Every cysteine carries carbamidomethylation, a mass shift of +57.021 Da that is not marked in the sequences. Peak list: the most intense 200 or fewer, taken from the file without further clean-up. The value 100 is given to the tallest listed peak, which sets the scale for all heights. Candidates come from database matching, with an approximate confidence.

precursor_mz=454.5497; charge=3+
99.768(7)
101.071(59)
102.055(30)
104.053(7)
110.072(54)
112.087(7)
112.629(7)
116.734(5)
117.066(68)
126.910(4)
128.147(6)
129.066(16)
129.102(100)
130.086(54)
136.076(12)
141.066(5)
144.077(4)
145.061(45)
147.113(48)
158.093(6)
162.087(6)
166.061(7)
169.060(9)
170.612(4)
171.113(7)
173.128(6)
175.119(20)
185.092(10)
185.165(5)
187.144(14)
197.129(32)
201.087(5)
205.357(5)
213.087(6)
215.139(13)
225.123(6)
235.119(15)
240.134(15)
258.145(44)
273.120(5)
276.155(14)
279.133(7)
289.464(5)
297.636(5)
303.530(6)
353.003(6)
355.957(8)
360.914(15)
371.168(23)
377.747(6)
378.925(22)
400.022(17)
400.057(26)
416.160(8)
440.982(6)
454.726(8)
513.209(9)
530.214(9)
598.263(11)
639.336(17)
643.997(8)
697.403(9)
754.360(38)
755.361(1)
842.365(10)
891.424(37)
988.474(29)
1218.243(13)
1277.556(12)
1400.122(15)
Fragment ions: 147.11 -> y1, 276.16 -> y2, 639.34 -> y5, 754.36 -> y6, 891.42 -> y7, 988.47 -> y8, 145.06 -> b2, 273.12 -> b3, 129.10 -> y1-H2O, 130.09 -> y1-NH3, 258.15 -> y2-H2O, 117.07 -> a2, 416.16 -> internal-HDY, 513.21 -> internal-PHDY, 101.07 -> Imm-Q, 102.06 -> Imm-E, 110.07 -> Imm-H, 136.08 -> Imm-Y, 755.36 -> y6 M+1
Potential peptides:
* SGQTPHDYTVEK (0.99)
Precursor error: +1.0 ppm
Intensity explained: 57%
From protein: Sorting nexin, putative (A0A3Q0KSM7)
Taxon: Schistosoma mansoni
Measured neutral mass: 1360.627 Da
Stretches of unproven order: S1-G2, Y8-V10

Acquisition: The sample material stems from Schistosoma mansoni. Digestion was done with trypsin.